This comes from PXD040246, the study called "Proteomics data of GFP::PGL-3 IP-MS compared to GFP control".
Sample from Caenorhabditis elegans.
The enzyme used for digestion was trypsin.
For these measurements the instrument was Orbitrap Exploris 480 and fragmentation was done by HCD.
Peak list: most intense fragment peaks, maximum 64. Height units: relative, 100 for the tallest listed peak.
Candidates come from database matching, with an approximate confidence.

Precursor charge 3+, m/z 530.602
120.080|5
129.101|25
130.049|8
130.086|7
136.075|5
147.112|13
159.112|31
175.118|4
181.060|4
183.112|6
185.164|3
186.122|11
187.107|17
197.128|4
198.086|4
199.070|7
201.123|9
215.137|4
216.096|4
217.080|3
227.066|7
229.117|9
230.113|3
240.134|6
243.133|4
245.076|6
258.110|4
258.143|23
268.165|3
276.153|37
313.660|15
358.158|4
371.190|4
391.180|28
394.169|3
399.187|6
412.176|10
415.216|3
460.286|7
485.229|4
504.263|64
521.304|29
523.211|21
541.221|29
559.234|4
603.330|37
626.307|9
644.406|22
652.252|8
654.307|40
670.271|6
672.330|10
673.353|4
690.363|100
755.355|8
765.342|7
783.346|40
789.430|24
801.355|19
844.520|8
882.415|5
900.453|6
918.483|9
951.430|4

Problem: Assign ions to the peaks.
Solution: 147.112 -> y1 +K, 276.153 -> y2 +E, 391.180 -> y3 +D, 504.263 -> y4 +L, 603.330 -> y5 +V, 690.363 -> y6 +S, 789.430 -> y7 +V, 918.483 -> y8 +E, 673.353 -> y12^2, 245.076 -> b2 +ED, 559.234 -> b5 +GKE, 801.355 -> b7 +IE, 129.101 -> y1-18, 130.086 -> y1-17, 258.143 -> y2-18, 900.453 -> y8-18, 227.066 -> b2-18, 412.176 -> b4-18, 541.221 -> b5-18, 654.307 -> b6-18, 783.346 -> b7-18, 882.415 -> b8-18, 485.229 -> b9-18^2, 217.080 -> a2, 159.112 -> internal VS-28, 186.122 -> internal GK, 187.107 -> internal VS, 201.123 -> internal EV-28, 215.137 -> internal EI-28, 229.117 -> internal EV, 243.133 -> internal EI, 358.158 -> internal LDE, 415.216 -> internal EVSV

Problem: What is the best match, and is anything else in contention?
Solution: EDGKEIEVSVLDEK - 0.99

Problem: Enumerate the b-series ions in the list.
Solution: b2, b5 and b7.

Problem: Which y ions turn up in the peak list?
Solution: y1, y2, y3, y4, y5, y6, y7, y8 and y12.